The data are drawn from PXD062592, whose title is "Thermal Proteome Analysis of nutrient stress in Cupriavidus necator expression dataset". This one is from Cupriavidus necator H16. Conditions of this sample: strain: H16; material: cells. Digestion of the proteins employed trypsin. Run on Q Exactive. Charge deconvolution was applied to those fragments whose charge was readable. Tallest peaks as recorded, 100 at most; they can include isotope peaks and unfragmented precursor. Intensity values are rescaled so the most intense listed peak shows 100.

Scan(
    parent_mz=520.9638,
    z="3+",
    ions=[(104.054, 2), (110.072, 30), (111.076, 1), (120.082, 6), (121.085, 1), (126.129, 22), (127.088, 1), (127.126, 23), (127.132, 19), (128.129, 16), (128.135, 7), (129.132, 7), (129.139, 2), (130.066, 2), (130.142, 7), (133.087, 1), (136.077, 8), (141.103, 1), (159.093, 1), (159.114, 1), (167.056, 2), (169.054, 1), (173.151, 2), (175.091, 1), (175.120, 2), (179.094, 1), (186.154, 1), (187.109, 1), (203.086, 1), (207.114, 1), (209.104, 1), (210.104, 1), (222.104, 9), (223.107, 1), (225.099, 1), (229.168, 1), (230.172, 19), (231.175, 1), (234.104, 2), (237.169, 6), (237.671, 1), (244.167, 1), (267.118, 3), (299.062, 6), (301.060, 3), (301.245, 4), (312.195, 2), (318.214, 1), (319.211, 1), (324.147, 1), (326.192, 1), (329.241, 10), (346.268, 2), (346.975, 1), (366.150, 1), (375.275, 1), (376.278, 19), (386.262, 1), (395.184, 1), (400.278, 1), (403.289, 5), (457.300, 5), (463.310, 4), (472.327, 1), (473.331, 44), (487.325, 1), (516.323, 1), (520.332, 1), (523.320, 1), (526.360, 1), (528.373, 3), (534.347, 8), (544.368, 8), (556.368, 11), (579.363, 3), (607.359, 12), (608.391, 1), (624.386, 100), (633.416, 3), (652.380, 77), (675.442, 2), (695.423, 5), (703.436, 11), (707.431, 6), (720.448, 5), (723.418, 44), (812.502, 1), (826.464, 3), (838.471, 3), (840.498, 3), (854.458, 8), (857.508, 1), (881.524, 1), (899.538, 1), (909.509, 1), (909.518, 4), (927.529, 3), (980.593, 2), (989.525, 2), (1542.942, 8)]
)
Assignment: [+229.1629]-VWHAMYAPK[+229.1629]
Conf.: almost certain
Formula: C69[13C]8H115N15[15N]2O15S; Monoisotopic mass: 1559.8688 Da; Error: +0.5 ppm; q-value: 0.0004; Protein: Probable extra-cytoplasmic solute receptor (H16_A0198, Q0KF71); Location: 252-260; Taxon: Cupriavidus necator; Precursor neutral mass: 1559.870 Da
Annotated peaks:
* 104.054 = Imm-M
* 110.072 = Imm-H
* 111.076 = Imm-H isotope
* 126.129 = reporter ion
* 127.126 = reporter ion
* 127.132 = reporter ion
* 128.129 = reporter ion
* 128.135 = reporter ion
* 129.132 = reporter ion
* 129.139 = reporter ion
* 130.142 = reporter ion
* 136.077 = Imm-Y
* 159.093 = Imm-W
* 175.091 = internal AM-28
* 203.086 = internal AM
* 209.104 = internal HA
* 230.172 = cleaved tag
* 231.175 = cleaved tag isotope
* 237.169 = y2^2+
* 237.671 = y2^2+ isotope
* 301.245 = a1
* 324.147 = internal WH
* 329.241 = b1
* 366.150 = internal AMY
* 376.278 = y1
* 395.184 = internal WHA
* 473.331 = y2
* 487.325 = a2
* 526.360 = y3-18
* 544.368 = y3
* 624.386 = a3
* 652.380 = b3
* 695.423 = a4
* 707.431 = y4
* 723.418 = b4
* 826.464 = a5
* 838.471 = y5
* 854.458 = b5
* 909.518 = y6